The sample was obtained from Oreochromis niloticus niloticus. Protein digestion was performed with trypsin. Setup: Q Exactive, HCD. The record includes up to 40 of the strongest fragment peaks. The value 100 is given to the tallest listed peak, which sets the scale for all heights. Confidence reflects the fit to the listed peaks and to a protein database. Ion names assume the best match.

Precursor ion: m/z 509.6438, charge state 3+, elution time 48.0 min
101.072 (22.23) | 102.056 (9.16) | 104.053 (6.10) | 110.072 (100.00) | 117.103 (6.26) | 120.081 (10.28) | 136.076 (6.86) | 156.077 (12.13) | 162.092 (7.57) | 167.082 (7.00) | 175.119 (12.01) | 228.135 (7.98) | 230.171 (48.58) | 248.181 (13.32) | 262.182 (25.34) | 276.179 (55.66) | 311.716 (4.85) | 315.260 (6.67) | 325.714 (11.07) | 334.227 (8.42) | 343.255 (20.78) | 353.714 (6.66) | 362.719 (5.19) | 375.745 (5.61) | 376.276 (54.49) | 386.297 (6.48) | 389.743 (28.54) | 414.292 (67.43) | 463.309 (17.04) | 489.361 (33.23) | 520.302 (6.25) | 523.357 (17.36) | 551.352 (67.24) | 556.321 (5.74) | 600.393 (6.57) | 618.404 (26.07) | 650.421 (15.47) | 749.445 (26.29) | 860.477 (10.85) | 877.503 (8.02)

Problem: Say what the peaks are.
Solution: 376.276 y1+; 489.361 y2+; 618.404 y3+; 749.445 y4+; 877.503 y5+; 343.255 b1+; 414.292 b2+; 551.352 b3+; 276.179 b3++; 650.421 b4+; 325.714 b4++; 389.743 b5++; 600.393 y3-H2O+; 860.477 y5-NH3+; 315.260 a1+; 386.297 a2+; 523.357 a3+; 228.135 int. VQ; 101.072 imm. Q; 102.056 imm. E; 104.053 imm. M; 110.072 imm. H; 230.171 intact tag

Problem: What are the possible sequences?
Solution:
- (tmt)-LAHVQMELK(tmt) [firm, 99%]

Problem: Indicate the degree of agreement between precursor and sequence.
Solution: The computed m/z is 509.6425; the error is therefore +2.6 ppm.

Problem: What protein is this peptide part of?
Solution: N-acetylgalactosamine kinase (GALK2, A0A669CV88), residues 270 to 278.

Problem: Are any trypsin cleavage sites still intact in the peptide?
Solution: None were missed.

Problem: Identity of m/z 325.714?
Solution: What appears at m/z 325.714 is b4++, namely the first 4 residues (LAHV), charge 2+.